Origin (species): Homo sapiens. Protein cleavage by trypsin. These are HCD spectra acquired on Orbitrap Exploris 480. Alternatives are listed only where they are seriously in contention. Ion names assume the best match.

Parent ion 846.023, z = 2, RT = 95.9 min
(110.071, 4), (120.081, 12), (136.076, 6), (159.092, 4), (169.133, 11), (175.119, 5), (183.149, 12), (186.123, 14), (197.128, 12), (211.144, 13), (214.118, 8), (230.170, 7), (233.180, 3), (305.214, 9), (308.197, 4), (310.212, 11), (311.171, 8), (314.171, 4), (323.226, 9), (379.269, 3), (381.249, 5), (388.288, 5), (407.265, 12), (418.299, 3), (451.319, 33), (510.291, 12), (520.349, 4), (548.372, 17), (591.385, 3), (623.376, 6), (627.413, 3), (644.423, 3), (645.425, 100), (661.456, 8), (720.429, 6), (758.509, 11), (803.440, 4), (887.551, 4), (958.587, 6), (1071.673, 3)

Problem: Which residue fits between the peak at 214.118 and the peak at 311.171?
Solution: The separation is 97.053, consistent with proline (P) at residue mass 97.053.

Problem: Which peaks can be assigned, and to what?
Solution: 451.319 [y1]; 548.372 [y2]; 645.425 [y3]; 758.509 [y4]; 887.551 [y5]; 958.587 [y6]; 1071.673 [y7]; 214.118 [b2]; 311.171 [b3]; 627.413 [y3-H2O]; 186.123 [a2]; 169.133 [internal VP-CO]; 183.149 [internal PL-CO]; 197.128 [internal VP]; 211.144 [internal PL]; 308.197 [internal PLP]; 310.212 [internal VPL]; 314.171 [internal IAE]; 381.249 [internal PVIA]; 407.265 [internal VPLP]; 510.291 [internal PVIAE]; 520.349 [internal PLPVI]; 591.385 [internal PLPVIA]; 623.376 [internal PVIAEL]; 305.214 [whole tag]

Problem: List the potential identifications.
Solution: NVPLPVIAELPPK(tmtpro)
Estimated confidence: 99%

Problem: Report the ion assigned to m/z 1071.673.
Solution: The peak at m/z 1071.673 is assigned to y7, which represents the last 7 residues (IAELPPK), charge 1+.

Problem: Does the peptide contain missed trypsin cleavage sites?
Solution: The peptide contains none.

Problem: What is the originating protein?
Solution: Immunoglobulin heavy constant mu (IGHM, P01871), residues 100 to 112; number of other genes with the same peptide: 1.